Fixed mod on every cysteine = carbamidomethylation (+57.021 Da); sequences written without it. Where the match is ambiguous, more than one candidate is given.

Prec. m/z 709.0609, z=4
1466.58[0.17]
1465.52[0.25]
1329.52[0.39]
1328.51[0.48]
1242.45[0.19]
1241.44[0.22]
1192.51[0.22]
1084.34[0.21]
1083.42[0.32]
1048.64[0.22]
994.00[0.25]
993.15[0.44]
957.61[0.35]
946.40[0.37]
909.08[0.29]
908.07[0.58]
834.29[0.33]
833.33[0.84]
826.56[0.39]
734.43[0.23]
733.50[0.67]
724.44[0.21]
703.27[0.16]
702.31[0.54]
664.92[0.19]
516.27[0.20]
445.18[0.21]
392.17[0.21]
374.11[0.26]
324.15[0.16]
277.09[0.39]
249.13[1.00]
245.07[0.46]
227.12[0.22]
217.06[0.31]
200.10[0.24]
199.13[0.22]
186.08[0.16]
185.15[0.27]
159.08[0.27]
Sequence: FEDEEAQAVYWHSSAHIMGEAMER(+10.01) - 0.99
Mods: a heavy SILAC label on R24 | Molecular formula: C116[13C]6H175N29[15N]4O41S2 | Precursor error: -0.1 ppm | Share of listed intensity explained: 76% | Source protein: Threonine--tRNA ligase 1, cytoplasmic (TARS1, P26639) | Residues: 144-167 | Neutral mass: 2832.214 Da
Assigned peaks:
1466.58[0.17] "y13 isotope"
1465.52[0.25] "y13"
1329.52[0.39] "y12 isotope"
1328.51[0.48] "y12"
1242.45[0.19] "y11 isotope"
1241.44[0.22] "y11"
1192.51[0.22] "none"
1084.34[0.21] "y9 isotope"
1083.42[0.32] "y9"
1048.64[0.22] "none"
994.00[0.25] "none"
993.15[0.44] "y17^2+"
957.61[0.35] "y16^2+"
946.40[0.37] "y8"
909.08[0.29] "none"
908.07[0.58] "y15^2+"
834.29[0.33] "y7 isotope"
833.33[0.84] "y7"
826.56[0.39] "y14^2+"
734.43[0.23] "none"
733.50[0.67] "y13^2+"
724.44[0.21] "y13-18^2+ or b19-18^3+"
703.27[0.16] "none"
702.31[0.54] "y6"
664.92[0.19] "y12^2+"
516.27[0.20] "y4"
445.18[0.21] "y3"
392.17[0.21] "b3"
374.11[0.26] "b3-18"
324.15[0.16] "none"
277.09[0.39] "b2"
249.13[1.00] "a2"
245.07[0.46] "none"
227.12[0.22] "none"
217.06[0.31] "none"
200.10[0.24] "none"
199.13[0.22] "none"
186.08[0.16] "none"
185.15[0.27] "y1"
159.08[0.27] "immonium W"

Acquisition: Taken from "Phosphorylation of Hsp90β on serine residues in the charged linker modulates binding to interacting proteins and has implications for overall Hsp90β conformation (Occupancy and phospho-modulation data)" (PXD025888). The sample under study is from Homo sapiens. Analysis was carried out on Orbitrap Fusion. MS2 resolution: low (0.5 m/z tolerance).